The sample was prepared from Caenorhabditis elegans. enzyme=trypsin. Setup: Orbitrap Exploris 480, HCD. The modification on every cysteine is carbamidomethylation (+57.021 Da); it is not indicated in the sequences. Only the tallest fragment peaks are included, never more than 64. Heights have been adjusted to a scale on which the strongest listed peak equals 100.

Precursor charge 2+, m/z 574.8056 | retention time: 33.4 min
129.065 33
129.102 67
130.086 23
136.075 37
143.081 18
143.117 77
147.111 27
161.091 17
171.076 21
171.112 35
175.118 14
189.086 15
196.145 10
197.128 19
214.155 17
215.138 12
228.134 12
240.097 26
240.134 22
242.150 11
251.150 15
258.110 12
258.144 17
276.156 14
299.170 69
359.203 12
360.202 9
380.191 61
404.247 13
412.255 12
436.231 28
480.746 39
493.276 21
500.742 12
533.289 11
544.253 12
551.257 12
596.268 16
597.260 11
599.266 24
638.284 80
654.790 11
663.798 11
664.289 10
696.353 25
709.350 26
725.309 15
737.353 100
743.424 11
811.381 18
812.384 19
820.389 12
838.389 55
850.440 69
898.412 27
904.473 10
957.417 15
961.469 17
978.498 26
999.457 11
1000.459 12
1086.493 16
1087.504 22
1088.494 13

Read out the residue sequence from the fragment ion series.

The 2+ precursor ion, m/z 574.8056, has neutral mass 1147.597 Da.

y ladder, starting at 19.018 for water plus a proton, read from the C-terminus:
y1 175.118: +156.100 = R
y3 436.231: +261.113 = a gap, perhaps F + N
y4 551.257: +115.026 = D
y5 638.284: +87.027 = S
y6 737.353: +99.069 = V
y7 850.440: +113.087 = L/I
y8 978.498: +128.058 = Q
Mass difference, last y ion to MH+: 170.11 = a gap, perhaps A + V, or G + L/I

b series (read from the N-terminus; start 1.007, a proton):
b2 171.112: +170.105 = a gap, perhaps A + V, or G + L/I
b3 299.170: +128.058 = Q
b4 412.255: +113.085 = L/I

Together the steps give [170.105 Da]QLVSD[261.113 Da]R, with each open stretch written as its mass. I and L are not distinguished.

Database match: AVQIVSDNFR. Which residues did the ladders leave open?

170.105 = AV (calculated 170.106)
261.113 = NF (calculated 261.111)
Calculated mass 1147.599 Da; observed 1147.597 Da.

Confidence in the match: 99%
Peak identities: a2 (143.117) | b2 (171.112) | y1 (175.118) | b3 (299.170) | b4 (412.255) | y3 (436.231) | y8-H2O++ (480.746) | y4 (551.257) | y5 (638.284) | b7-NH3 (696.353) | y6 (737.353) | y7 (850.440) | y8-NH3 (961.469) | y8 (978.498)